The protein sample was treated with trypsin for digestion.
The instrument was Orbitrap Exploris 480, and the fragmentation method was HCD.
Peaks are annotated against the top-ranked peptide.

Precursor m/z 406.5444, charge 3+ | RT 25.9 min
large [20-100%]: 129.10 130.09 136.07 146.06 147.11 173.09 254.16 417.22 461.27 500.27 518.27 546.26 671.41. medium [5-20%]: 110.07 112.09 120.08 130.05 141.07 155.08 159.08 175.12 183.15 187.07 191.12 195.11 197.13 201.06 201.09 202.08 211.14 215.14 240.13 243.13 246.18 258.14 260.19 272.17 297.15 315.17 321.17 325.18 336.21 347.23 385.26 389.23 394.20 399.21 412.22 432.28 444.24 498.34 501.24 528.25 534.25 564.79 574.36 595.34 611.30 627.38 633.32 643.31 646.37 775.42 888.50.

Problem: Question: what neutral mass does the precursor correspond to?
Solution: By the relation M = (m/z − 1.00728) × 3, M is 1216.611 Da.

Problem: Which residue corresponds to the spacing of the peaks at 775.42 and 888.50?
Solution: Difference 113.08, in line with leucine or isoleucine (L/I) (residue mass 113.08).

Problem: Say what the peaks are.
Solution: [(129.10, "y1-H2O+"), (130.09, "y1-NH3+"), (147.11, "y1+"), (173.09, "a2+"), (201.09, "b2+"), (258.14, "y2-H2O+"), (389.23, "y3+"), (500.27, "y4-H2O+"), (564.79, "y9-H2O++"), (646.37, "y5+"), (775.42, "y6+"), (888.50, "y7+")]

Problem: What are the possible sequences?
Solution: AEELEKELEK - 99%

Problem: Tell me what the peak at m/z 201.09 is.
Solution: Ion b2+ is the peak at m/z 201.09: the first 2 residues (AE), charge 1+.

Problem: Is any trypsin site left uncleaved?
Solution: Total missed: 1 (after K6).

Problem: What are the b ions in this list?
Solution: b2.